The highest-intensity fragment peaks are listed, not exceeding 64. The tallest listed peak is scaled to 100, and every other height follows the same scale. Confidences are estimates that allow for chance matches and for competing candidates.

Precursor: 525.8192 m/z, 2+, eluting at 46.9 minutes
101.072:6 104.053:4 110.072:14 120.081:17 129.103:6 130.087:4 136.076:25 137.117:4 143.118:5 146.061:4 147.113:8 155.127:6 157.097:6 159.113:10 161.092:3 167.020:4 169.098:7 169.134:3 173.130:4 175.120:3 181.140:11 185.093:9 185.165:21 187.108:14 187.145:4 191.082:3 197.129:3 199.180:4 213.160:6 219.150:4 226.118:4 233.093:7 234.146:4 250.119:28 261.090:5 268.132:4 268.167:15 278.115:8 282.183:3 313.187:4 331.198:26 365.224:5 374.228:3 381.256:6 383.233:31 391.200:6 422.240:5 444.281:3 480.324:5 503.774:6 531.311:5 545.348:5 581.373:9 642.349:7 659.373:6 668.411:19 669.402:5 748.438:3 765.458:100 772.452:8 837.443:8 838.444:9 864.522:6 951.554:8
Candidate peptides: {"VSVPSTVISR[Label:13C(6)]": "99%"}
Modified residues: a heavy SILAC label on R10 | Chemical formula: C39[13C]6H81N13O15 | Calculated monoisotopic mass: 1049.6176 Da | Protein match: Ankyrin repeat domain-containing protein 17 (ANKRD17, O75179) | Neutral mass: 1049.624 Da | Order taken from the database: none
Peak labels:
157.097	int PS-CO
159.113	a(2)
169.098	b(2)-H2O
169.134	int VP-CO
181.140	y(1)
185.093	int PS
185.165	int VI-CO
187.108	b(2)
197.129	int VP
213.160	int VI
268.167	y(2)
282.183	y(5)-H2O++
365.224	b(4)-H2O
374.228	y(7)-H2O++
381.256	y(3)
383.233	b(4)
480.324	y(4)
581.373	y(5)
668.411	y(6)
748.438	y(7)-NH3
765.458	y(7)
864.522	y(8)
951.554	y(9)

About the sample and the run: Sample from Homo sapiens. Sample details: strain: SNU-16; material: cells; health: stomach cancer; fraction: fraction 6. Digestion of the proteins employed trypsin. Instrument: Q Exactive; fragmentation: HCD.